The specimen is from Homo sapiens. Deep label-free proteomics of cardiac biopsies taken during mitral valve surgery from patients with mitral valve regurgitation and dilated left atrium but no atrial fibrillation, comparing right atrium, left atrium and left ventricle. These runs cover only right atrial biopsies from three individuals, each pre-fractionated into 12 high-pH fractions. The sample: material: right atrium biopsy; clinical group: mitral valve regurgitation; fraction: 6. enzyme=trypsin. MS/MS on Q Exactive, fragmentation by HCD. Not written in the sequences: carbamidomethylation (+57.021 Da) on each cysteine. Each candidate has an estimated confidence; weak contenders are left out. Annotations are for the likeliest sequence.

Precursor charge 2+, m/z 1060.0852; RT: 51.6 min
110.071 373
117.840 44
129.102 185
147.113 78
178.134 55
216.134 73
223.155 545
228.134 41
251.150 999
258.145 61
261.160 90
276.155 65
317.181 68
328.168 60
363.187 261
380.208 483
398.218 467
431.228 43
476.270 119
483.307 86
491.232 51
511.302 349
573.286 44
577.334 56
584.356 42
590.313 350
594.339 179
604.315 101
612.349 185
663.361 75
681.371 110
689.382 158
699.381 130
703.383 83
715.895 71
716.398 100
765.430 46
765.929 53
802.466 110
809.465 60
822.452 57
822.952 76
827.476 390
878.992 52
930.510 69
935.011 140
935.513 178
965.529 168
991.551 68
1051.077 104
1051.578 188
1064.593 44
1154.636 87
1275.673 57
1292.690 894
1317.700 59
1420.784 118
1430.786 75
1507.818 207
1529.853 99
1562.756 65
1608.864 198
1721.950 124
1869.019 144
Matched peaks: 147.11: y1, 276.16: y2, 363.19: y3, 476.27: y4, 590.31: y5, 689.38: y6, 802.47: y7, 965.53: y8, 1064.59: y9, 1292.69: y11, 1420.78: y12, 1507.82: y13, 1608.86: y14, 1721.95: y15, 1869.02: y16, 935.01: y16^2, 991.55: y17^2, 251.15: b2, 398.22: b3, 511.30: b4, 612.35: b5, 699.38: b6, 827.48: b7, 1154.64: b10, 1317.70: b11, 1430.79: b12, 715.90: b12^2, 1529.85: b13, 765.43: b13^2, 822.45: b14^2, 878.99: b15^2, 129.10: y1-H2O, 258.15: y2-H2O, 573.29: y5-NH3, 1275.67: y11-NH3, 380.21: b3-H2O, 594.34: b5-H2O, 681.37: b6-H2O, 809.47: b7-H2O, 223.16: a2, 483.31: a4, 584.36: a5, 1051.08: precursor-H2O^2, 1051.58: precursor-NH3^2, 216.13: internal SK, 228.13: internal NL, 261.16: internal LF, 317.18: internal TSK, 328.17: internal PMV, 491.23: internal PMVY, 604.32: internal PMVYL, 703.38: internal PMVYLV, 110.07: imm. H, 716.40: b12^2 13C, 765.93: b13^2 13C, 822.95: b14^2 13C, 935.51: y16^2 13C
Rank 1: HLFLTSKPMVYLVNLSEK (0.99)
Modifications: none
Chemical formula: C99H159N23O26S
Calculated monoisotopic mass: 2118.1547 Da
Error: +0.5 ppm
Share of listed intensity explained: 96%
Protein: Obg-like ATPase 1 (OLA1, Q9NTK5)
Residues: 217-234
Protein's organism: Homo sapiens